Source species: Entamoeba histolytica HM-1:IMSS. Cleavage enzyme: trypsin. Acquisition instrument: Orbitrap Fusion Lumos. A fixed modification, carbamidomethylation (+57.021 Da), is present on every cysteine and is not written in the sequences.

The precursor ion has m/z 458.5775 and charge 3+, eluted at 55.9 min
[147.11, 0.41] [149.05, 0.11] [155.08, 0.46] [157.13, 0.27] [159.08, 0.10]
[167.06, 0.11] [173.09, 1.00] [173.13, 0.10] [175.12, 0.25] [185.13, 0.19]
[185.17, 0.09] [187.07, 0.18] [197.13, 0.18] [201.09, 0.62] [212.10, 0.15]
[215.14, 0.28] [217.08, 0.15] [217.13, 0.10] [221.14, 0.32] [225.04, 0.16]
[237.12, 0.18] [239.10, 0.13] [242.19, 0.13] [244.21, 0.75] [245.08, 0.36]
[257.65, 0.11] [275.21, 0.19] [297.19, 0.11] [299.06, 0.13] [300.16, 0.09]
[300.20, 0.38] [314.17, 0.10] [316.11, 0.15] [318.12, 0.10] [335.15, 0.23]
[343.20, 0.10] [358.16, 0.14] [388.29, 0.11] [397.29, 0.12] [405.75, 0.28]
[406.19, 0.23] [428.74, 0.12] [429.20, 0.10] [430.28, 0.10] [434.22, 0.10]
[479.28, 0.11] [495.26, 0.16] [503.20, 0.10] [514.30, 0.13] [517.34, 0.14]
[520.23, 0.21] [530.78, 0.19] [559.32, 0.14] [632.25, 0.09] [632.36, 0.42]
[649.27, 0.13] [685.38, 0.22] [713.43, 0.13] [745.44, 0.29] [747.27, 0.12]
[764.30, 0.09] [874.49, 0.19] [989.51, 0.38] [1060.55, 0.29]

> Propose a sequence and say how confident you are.
AELADEIDELKK
Match confidence: 99%
Also possible: none in contention

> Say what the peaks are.
147.11 → y1 +K
275.21 → y2 +K
388.29 → y3 +L
517.34 → y4 +E
632.36 → y5 +D
745.44 → y6 +I
874.49 → y7 +E
989.51 → y8 +D
495.26 → y8++
1060.55 → y9 +A
530.78 → y9++
201.09 → b2 +AE
314.17 → b3 +L
428.74 → y7-H2O++
173.09 → a2
300.16 → internal LAD
316.11 → internal ADE
358.16 → internal DEI
429.20 → internal ELAD

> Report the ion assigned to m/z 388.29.
At m/z 388.29 the ion is y3, which denotes the last 3 residues (LKK), charge 1+.

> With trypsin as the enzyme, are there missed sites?
Total missed: 1 (after K11).